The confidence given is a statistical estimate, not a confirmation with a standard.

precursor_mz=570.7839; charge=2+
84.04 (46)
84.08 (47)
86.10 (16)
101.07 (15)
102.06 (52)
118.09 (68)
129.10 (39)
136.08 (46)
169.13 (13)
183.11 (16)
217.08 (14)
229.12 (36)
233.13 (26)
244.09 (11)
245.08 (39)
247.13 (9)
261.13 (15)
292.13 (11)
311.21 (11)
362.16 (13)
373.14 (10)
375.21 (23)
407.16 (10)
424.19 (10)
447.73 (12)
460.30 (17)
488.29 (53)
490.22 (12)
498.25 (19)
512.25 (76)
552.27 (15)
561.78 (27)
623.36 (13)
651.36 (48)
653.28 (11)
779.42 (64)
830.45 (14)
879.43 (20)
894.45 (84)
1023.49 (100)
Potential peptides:
1. KVM[Oxidation]IYQDEV: 0.99
Chemical formula: C50H81N11O17S
Monoisotopic mass: 1139.5533 Da
Share of listed intensity explained: 90%
Cleavages seen: 6 of 8
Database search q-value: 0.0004
Protein match: Caveolae-associated protein 1 (CAVIN1, Q6NZI2)
Precursor neutral mass: 1139.553 Da
Assigned peaks: imm E-H2O 84.04 | imm K-NH3 84.08 | imm L/I 86.10 | imm Q 101.07 | imm E 102.06 | y1 118.09 | imm Y 136.08 | int DE-CO 217.08 | y2-H2O 229.12 | int M[Oxidation]I-CO 233.13 | int QD 244.09 | int DE 245.08 | y2 247.13 | int M[Oxidation]I 261.13 | int YQ 292.13 | b3-CH4SO 311.21 | y3 362.16 | int QDE 373.14 | b3 375.21 | int YQD 407.16 | int M[Oxidation]IY 424.19 | b7²⁺ 447.73 | a4 460.30 | b4 488.29 | y4 490.22 | b8²⁺ 512.25 | p-H2O²⁺ 561.78 | a5 623.36 | b5 651.36 | y5 653.28 | b6 779.42 | b7-CH4SO 830.45 | b7 894.45 | b8 1023.49

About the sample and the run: The material is from Homo sapiens. Conditions of this sample: run type: fraction series; strain: SK-N-MC expressing HLA-A*02:01; material: cells; health: Ewing sarcoma; treatment: interferon gamma; dose: 100 IU/mL; time: 24 h; extract: HLA class I peptides (bb7.2 immunoprecipitation); fraction: 7. Measurement was carried out with no protease digestion. MS instrument: Orbitrap Fusion | fragmentation: HCD.